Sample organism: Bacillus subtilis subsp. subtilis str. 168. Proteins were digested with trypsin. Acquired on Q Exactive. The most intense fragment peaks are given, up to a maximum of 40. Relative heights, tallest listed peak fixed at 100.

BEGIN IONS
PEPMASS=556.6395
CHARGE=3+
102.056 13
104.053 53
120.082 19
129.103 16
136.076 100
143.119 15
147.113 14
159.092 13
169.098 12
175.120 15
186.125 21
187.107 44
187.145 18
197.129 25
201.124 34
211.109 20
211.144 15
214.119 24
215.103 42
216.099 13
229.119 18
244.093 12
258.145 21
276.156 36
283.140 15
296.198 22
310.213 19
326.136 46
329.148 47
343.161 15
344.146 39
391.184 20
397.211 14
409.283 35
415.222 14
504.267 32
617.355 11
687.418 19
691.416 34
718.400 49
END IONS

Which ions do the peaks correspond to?
104.05 -> immonium M | 718.40 -> y6 | 276.16 -> y2 | 409.28 -> b4 | 691.42 -> b7 | 504.27 -> y4 | 296.20 -> PVV internal | 258.15 -> y2-H2O | 391.18 -> y3 | 310.21 -> b3 | 129.10 -> y1-H2O | 211.14 -> b2 | 283.14 -> PAN internal | 415.22 -> y7-NH3²⁺ | 147.11 -> y1 | 102.06 -> immonium E | 617.36 -> y5

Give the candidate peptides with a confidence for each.
LPVVPANMQTIIDEK, confident

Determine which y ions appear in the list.
y1, y2, y3, y4, y5 and y6.

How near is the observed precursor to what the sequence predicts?
The expected m/z is 556.6394, making the error +0.2 ppm.

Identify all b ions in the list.
b2, b3, b4 and b7.